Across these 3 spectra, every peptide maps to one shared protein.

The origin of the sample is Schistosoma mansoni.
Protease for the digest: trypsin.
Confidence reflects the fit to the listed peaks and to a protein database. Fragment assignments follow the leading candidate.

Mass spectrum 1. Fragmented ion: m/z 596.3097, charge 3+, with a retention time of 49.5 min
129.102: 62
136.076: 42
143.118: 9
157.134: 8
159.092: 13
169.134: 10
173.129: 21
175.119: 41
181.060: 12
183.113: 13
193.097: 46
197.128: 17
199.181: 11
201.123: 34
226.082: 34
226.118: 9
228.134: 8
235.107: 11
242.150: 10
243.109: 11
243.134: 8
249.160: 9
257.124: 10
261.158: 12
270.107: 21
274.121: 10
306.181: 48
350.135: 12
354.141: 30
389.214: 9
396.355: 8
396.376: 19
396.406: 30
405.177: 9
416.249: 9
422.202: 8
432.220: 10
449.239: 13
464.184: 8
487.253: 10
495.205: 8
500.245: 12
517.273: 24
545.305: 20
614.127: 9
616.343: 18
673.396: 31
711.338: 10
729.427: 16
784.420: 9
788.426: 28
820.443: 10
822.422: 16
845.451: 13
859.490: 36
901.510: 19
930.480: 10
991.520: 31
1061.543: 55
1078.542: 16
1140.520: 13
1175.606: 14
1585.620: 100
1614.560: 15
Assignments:
- 175.119: y1
- 432.220: y3
- 545.305: y4
- 673.396: y5
- 788.426: y6
- 901.510: y7
- 1061.543: y8
- 226.082: b2-H2O
- 354.141: b3-H2O
Peptide call: ENQIQLC[+57.0215]LDKIQER, secure
Likely interfering peptide: LSFDLVQQNK [z=2] - b2 201.123, y2 261.158, y3 389.214, y4 517.273, y5 616.343, y6 729.427, y8 991.520

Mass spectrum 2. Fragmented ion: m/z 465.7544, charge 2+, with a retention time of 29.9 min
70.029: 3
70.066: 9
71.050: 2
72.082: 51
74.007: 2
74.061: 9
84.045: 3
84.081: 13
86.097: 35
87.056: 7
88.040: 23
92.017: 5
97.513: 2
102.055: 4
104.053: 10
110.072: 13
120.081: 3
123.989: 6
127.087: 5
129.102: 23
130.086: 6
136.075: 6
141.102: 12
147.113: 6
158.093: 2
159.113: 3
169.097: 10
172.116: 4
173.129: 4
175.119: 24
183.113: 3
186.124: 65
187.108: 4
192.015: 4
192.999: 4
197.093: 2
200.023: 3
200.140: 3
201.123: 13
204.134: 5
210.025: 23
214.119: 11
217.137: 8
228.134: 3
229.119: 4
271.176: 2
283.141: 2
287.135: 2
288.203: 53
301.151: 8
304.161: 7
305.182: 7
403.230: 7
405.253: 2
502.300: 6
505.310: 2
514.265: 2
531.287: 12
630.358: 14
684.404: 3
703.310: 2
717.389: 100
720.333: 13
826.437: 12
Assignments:
- 175.119: y1
- 304.161: y2
- 531.287: y4
- 630.358: y5
- 717.389: y6
- 214.119: b2
- 301.151: b3
- 514.265: b5
- 158.093: y1-NH3
- 287.135: y2-NH3
- 197.093: b2-NH3
- 283.141: b3-H2O
- 87.056: a1
- 186.124: a2
- 159.113: int(VS-CO)
- 169.097: int(VS-H2O)
- 187.108: int(VS)
- 200.140: int(NI-CO)
- 228.134: int(NI)
- 72.082: imm(V)
- 84.045: imm(E-H2O)
- 86.097: imm(L/I)
- 102.055: imm(E)
Peptide call: NVSVNIER, secure

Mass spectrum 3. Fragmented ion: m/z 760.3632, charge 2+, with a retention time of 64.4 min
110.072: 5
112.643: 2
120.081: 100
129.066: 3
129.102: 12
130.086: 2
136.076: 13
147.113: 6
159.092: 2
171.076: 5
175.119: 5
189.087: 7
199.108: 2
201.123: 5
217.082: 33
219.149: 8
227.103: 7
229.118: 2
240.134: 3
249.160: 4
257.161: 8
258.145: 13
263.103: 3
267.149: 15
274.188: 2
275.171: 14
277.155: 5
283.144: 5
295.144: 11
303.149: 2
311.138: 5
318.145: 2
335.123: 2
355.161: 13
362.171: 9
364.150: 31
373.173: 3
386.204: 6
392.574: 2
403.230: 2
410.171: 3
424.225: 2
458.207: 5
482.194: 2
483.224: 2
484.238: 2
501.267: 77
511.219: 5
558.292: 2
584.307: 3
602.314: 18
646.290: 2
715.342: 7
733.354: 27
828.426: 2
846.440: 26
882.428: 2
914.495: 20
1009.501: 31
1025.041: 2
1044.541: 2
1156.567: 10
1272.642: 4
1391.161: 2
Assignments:
- 147.113: y1
- 275.171: y2
- 501.267: y4
- 602.314: y5
- 733.354: y6
- 846.440: y7
- 1009.501: y8
- 1156.567: y9
- 217.082: b2
- 364.150: b3
- 511.219: b4
- 129.102: y1-H2O
- 130.086: y1-NH3
- 257.161: y2-H2O
- 258.145: y2-NH3
- 386.204: y3-H2O
- 484.238: y4-NH3
- 584.307: y5-H2O
- 715.342: y6-H2O
- 828.426: y7-H2O
- 189.087: a2
- 483.224: a4
- 199.108: int(TP)
- 227.103: int(PE)
- 249.160: int(YI-CO)
- 263.103: int(DF)
- 267.149: int(FF-CO)
- 277.155: int(YI)
- 283.144: int(FY-CO)
- 295.144: int(FF)
- 311.138: int(FY)
- 355.161: int(PEQ)
- 410.171: int(DFF)
- 424.225: int(FYI)
- 458.207: int(FFY)
- 120.081: imm(F)
- 136.076: imm(Y)
Peptide call: TDFFYIMTPEQK, secure

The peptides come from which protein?
Nuclear movement protein related (A0A3Q0KLF0).

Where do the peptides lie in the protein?
TDFFYIMTPEQK (37-48), NVSVNIER (169-176), ENQIQLCLDKIQER (214-227).

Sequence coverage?
They account for 34 of the protein's 322 residues (11%).